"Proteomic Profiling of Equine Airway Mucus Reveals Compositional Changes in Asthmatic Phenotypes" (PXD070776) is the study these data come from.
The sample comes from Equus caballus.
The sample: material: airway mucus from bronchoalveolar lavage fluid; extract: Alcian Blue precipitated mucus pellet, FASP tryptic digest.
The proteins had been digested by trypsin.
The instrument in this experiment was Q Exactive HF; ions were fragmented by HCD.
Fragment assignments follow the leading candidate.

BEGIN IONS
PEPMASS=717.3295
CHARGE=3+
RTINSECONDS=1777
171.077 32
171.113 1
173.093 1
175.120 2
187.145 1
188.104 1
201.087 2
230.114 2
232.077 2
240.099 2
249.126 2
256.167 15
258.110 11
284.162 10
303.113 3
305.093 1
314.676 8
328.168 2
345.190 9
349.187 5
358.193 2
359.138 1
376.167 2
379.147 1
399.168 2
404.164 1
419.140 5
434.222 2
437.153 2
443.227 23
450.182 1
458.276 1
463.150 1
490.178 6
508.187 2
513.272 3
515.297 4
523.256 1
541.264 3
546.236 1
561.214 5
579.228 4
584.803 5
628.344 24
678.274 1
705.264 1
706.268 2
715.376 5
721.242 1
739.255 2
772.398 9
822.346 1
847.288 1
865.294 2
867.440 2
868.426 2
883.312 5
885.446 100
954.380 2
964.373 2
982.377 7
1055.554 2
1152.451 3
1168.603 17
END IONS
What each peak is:
ion	m/z
y1 +R	175.120
y3 +P(ox)G	345.190
y4 +L	458.276
y5 +G	515.297
y6 +P(ox)	628.344
y6^2	314.676
y7 +S	715.376
y7^2	358.193
y8 +G	772.398
y9 +P(ox)	885.446
y9^2	443.227
y11 +GI	1055.554
y12 +P(ox)	1168.603
y12^2	584.803
b3 +EFC(cam)	437.153
b4 +A	508.187
b5 +A	579.228
b6 +C(cam)	739.255
b8 +SG	883.312
b9 +V	982.377
b11 +P(ox)G	1152.451
y7-H2O^2	349.187
y9-H2O	867.440
y9-NH3	868.426
y9-H2O^2	434.222
b3-H2O	419.140
b4-H2O	490.178
b5-H2O	561.214
b6-H2O	721.242
b8-H2O	865.294
b9-H2O	964.373
a2	249.126
a9	954.380
int P(ox)G	171.077
int GI	171.113
int SP(ox)-CO	173.093
int SP(ox)	201.087
int C(cam)A	232.077
int P(ox)GS-H2O	240.099
int P(ox)GS	258.110
int P(ox)GI	284.162
int C(cam)AA	303.113
int C(cam)SG	305.093
int FC(cam)A	379.147
int C(cam)SGV	404.164
int FC(cam)AA	450.182
int P(ox)GIP(ox)GS	541.264
Rank 1: EFC(cam)AAC(cam)SGVP(ox)GIP(ox)GSP(ox)GLP(ox)GR, probability 0.75; else another sequence or form, probability 0.25
Precursor neutral mass: 2148.967 Da